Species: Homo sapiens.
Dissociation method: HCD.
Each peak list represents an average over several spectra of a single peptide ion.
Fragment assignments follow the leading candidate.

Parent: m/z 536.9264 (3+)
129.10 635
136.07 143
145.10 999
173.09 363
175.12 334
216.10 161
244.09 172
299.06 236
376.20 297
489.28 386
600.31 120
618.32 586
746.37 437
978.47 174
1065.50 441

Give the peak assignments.
y1 (175.12); y3 (376.20); y4 (489.28); y5 (618.32); y6 (746.37); y8 (978.47); y9 (1065.50); b2 (173.09); y5-H2O (600.31); a2 (145.10); int. NE-CO (216.10); int. NE (244.09)

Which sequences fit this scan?
TANEKSTMQELNSR
Confidence: almost certain, 99%

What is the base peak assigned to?
m/z 145.10 = a2; the first 2 residues (TA), charge 1+, minus CO.

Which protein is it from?
Keratin, type I cytoskeletal 9 (KRT9, P35527), residues 150 to 163.

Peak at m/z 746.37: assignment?
m/z 746.37 corresponds to y6, i.e. the last 6 residues (QELNSR), charge 1+.

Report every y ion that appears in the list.
y1, y3, y4, y5, y6, y8 and y9.